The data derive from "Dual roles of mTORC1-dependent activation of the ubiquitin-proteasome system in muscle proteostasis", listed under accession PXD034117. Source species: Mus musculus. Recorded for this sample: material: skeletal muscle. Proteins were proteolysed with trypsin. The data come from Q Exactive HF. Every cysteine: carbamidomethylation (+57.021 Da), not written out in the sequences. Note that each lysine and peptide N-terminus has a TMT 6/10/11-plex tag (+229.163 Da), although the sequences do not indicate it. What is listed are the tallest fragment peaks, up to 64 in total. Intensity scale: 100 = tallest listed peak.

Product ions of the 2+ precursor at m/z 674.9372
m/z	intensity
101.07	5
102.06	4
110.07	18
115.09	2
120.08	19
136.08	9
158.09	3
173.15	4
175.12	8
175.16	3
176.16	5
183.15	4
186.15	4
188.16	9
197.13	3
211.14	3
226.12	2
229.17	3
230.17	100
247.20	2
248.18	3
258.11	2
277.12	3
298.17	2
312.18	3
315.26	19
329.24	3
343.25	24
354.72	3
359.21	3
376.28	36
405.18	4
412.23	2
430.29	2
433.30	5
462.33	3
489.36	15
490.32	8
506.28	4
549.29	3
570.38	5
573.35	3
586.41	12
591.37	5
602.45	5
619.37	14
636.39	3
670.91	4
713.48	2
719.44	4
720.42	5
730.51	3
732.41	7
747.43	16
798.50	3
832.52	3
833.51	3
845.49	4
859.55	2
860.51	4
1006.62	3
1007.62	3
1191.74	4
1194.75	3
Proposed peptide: LFEQILK
Match confidence: firm
PTMs: only the fixed ones
Elemental formula: C59[13C]8H111N11[15N]2O15
Mass error: +4.9 ppm
Intensity explained: 63%
Cleavages seen: 6 of 6
Observed mass: 1347.860 Da
Order taken from the database: none
Peaks accounted for:
101.07  Imm-Q
102.06  Imm-E
120.08  Imm-F
230.17  cleaved tag
315.26  a1
343.25  b1
376.28  y1
405.18  internal-FEQ
462.33  a2
489.36  y2
490.32  b2
591.37  a3
602.45  y3
619.37  b3
713.48  y4-NH3
719.44  a4
730.51  y4
747.43  b4
832.52  a5
859.55  y5
860.51  b5
1006.62  y6
1007.62  y6 iso1